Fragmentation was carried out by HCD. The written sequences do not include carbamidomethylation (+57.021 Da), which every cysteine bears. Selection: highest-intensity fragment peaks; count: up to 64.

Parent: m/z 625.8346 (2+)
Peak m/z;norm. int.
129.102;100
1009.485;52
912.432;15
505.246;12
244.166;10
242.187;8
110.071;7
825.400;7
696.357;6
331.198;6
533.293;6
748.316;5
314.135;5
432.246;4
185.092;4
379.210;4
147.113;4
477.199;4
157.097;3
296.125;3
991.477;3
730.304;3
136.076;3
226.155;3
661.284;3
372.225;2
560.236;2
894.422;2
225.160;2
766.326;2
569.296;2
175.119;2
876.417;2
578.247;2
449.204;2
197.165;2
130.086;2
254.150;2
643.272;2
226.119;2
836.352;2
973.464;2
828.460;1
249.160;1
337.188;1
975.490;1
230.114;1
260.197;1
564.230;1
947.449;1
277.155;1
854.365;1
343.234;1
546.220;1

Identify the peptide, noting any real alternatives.
  LKPSEYTTSPK (99%)

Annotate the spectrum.
129.102 is y1-18, 1009.485 is y9, 912.432 is y8, 505.246 is y9^2, 244.166 is y2, 242.187 is b2, 825.400 is y7, 696.357 is y6, 331.198 is y3, 533.293 is y5, 314.135 is int. PSE, 432.246 is y4, 185.092 is int. PS, 147.113 is y1, 477.199 is int. PSEY, 157.097 is int. PS-28, 296.125 is int. PSE-18, 991.477 is y9-18, 136.076 is imm Y, 226.155 is y2-18, 894.422 is y8-18, 225.160 is b2-17, 569.296 is y10^2, 578.247 is int. PSEYT, 130.086 is y1-17

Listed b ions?
b2.